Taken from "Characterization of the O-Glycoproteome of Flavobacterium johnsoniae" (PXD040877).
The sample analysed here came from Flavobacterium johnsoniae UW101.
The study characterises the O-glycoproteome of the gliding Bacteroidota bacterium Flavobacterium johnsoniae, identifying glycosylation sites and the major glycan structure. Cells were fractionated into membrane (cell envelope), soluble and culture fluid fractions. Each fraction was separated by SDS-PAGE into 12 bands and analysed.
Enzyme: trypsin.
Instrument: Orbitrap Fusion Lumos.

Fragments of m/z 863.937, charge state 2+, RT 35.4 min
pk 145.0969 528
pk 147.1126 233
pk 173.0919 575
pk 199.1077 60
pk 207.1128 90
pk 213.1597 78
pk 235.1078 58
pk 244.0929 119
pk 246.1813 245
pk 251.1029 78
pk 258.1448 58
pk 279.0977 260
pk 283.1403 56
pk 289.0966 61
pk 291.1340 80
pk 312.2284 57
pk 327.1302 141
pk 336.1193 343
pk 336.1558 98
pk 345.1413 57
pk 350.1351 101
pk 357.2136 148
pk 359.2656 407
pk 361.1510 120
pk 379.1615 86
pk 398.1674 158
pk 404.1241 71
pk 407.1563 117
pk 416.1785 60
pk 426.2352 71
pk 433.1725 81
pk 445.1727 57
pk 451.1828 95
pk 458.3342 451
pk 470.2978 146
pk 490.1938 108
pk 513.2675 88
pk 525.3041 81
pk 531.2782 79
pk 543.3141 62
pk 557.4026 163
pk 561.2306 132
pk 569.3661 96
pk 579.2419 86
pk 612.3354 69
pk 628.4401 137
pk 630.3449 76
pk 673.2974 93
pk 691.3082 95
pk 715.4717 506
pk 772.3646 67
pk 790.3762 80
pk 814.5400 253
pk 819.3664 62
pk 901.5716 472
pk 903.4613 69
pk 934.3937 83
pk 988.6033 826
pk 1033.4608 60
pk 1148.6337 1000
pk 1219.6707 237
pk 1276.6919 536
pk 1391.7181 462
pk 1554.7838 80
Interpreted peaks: a2 at 145.10 | y1 at 147.11 | b2 at 173.09 | internal AY-CO at 207.11 | internal VL at 213.16 | internal AY at 235.11 | internal DGA at 244.09 | y2 at 246.18 | internal YD-CO at 251.10 | internal VSA at 258.14 | internal YD at 279.10 | internal GAC[Carbamidomethyl] at 289.10 | internal VVL at 312.23 | internal YDG at 336.12 | b3 at 336.16 | internal AYD at 350.14 | internal VSAV at 357.21 | y3 at 359.27 | internal DGAC[Carbamidomethyl] at 404.12 | internal AYDG at 407.16 | b4-H2O at 433.17 | b4 at 451.18 | y4 at 458.33 | b5-H2O at 490.19 | y5 at 557.40 | b6-H2O at 561.23 | b6 at 579.24 | y6 at 628.44 | y7 at 715.47 | y8 at 814.54 | y9 at 901.57 | y10 at 988.60 | y11 at 1148.63 | y12 at 1219.67 | y13 at 1276.69 | y14 at 1391.72 | y15 at 1554.78
Ranking: {"TAYDGAC[Carbamidomethyl]SSVSAVVLVK": "firm, 99%"}
Modifications: carbamidomethylation on C7
Chemical formula: C74H123N19O26S
Intensity explained: 81%
Bond coverage: 15 of 16
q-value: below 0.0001
Protein match: RemA (remA, A5FLS4)
Taxon: Flavobacterium johnsoniae
Neutral mass: 1725.859 Da
Residues whose order the peaks leave open: T1-A2